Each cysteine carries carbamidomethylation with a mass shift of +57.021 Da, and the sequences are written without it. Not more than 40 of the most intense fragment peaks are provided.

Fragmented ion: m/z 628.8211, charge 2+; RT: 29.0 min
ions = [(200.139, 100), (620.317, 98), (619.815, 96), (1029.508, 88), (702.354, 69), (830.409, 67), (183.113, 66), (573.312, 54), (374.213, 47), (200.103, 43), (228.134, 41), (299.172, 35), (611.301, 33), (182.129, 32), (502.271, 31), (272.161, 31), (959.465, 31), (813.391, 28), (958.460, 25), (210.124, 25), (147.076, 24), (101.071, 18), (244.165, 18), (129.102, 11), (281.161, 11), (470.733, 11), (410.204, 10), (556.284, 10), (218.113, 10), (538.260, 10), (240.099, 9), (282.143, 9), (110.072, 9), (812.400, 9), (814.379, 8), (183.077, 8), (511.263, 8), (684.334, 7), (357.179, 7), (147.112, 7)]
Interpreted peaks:
- 147.076: y1 +Q
- 218.113: y2 +A
- 374.213: y3 +R
- 502.271: y4 +Q
- 573.312: y5 +A
- 702.354: y6 +E
- 830.409: y7 +Q
- 958.460: y8 +Q
- 1029.508: y9 +A
- 228.134: b2 +QV
- 299.172: b3 +A
- 684.334: b6 +QQE
- 200.103: y2-18
- 556.284: y5-17
- 812.400: y7-18
- 813.391: y7-17
- 470.733: y8-18^2+
- 210.124: b2-18
- 281.161: b3-18
- 282.143: b3-17
- 410.204: b4-17
- 538.260: b5-17
- 511.263: b9-18^2+
- 101.071: a1
- 200.139: a2
- 619.815: parent-18^2+
- 620.317: parent-17^2+
- 959.465: y8 isotope
Leading candidate: QVAQQEAQRAQ, probability 99%
Elemental formula: C50H85N19O19 | Precursor error: +0.6 ppm | Backbone bonds with an ion: 9 of 10 | Protein match: Prohibitin-2 (PHB2, Q99623) | Observed mass: 1255.628 Da

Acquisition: The material is from Homo sapiens. Recorded for this sample: material: colorectal tissue, microdissected cells (FFPE); clinical group: adenoma. MS/MS fragmentation: HCD.